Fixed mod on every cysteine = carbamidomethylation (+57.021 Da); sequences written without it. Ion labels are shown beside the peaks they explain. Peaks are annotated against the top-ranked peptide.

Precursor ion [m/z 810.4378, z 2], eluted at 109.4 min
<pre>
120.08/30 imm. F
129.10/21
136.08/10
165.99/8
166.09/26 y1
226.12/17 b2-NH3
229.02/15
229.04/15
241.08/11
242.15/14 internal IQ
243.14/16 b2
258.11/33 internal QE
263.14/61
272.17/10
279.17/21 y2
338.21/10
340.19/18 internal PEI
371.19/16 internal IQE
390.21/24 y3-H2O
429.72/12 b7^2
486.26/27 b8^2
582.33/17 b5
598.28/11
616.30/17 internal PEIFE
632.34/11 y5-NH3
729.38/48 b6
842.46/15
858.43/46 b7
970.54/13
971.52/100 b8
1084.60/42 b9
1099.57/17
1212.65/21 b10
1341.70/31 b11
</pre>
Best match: NKPEIFELIQEIF - 99%
Modifications: none
Formula: C77H118N16O22
Calculated monoisotopic mass: 1618.8607 Da
Explained intensity: 73%
Bonds covered: 9 of 12
Taxon: Homo sapiens
Neutral mass: 1618.861 Da
Termini: one end was not made by the enzyme

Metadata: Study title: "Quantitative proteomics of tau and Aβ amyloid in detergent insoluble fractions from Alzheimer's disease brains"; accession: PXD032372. The sample was taken from Homo sapiens. Experimental condition: material: frontal cortex; clinical group: Alzheimer's disease. Digestion enzyme: trypsin. These are HCD spectra acquired on Orbitrap Eclipse.